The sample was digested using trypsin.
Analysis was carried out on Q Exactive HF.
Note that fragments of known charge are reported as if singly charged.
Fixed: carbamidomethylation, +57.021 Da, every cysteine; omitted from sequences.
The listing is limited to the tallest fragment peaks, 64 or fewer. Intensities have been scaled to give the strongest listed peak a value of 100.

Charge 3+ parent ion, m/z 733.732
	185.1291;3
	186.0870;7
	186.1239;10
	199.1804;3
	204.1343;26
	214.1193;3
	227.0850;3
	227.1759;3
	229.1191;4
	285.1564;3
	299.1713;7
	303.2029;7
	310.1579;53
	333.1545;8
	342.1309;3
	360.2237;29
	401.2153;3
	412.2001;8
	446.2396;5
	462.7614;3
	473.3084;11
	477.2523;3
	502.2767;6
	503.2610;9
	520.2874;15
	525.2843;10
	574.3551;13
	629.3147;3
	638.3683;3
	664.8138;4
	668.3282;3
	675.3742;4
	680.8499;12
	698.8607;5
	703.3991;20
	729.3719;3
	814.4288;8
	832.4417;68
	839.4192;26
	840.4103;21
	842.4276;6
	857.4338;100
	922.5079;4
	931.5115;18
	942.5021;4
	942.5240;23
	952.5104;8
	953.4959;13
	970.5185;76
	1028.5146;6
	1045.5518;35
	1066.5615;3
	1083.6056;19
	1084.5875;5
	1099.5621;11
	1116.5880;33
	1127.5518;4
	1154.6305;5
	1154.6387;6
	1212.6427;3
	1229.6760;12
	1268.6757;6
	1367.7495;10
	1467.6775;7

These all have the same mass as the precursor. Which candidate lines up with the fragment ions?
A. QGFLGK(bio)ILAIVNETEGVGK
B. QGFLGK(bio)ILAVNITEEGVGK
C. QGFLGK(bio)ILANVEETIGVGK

Answer: C, QGFLGK(bio)ILANVEETIGVGK.

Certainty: high, 90%
Assignments: {"b6": 857.4338, "b7": 970.5185, "y8": 832.4417, "y10": 1045.5518, "y11": 1116.5880, "y4": 360.2237, "b6-H2O": 839.4192, "y2": 204.1343, "a7": 942.5240, "b6-NH3": 840.4103, "y7": 703.3991, "b8": 1083.6056, "y9": 931.5115, "y6": 574.3551, "b7-NH3": 953.4959, "y12": 1229.6760, "y11-NH3": 1099.5621, "y5": 473.3084, "int(LGK(bio))": 525.2843, "y2-H2O": 186.1239, "b11": 1367.7495, "b5": 503.2610, "y8-H2O": 814.4288, "b7-H2O": 952.5104, "b3": 333.1545, "int(GK(bio))": 412.2001, "b2": 186.0870, "int(LAN)": 299.1713, "y3": 303.2029, "b10": 1268.6757, "b9": 1154.6387, "b4": 446.2396, "b11-H2O²⁺": 675.3742, "int(VE)": 229.1191, "int(NV)": 214.1193, "y12-NH3": 1212.6427, "int(LGK(bio)I)": 638.3683, "int(ANV)": 285.1564, "b7-NH3²⁺": 477.2523, "int(LA)": 185.1291, "int(IL)": 227.1759, "int(IL-CO)": 199.1804}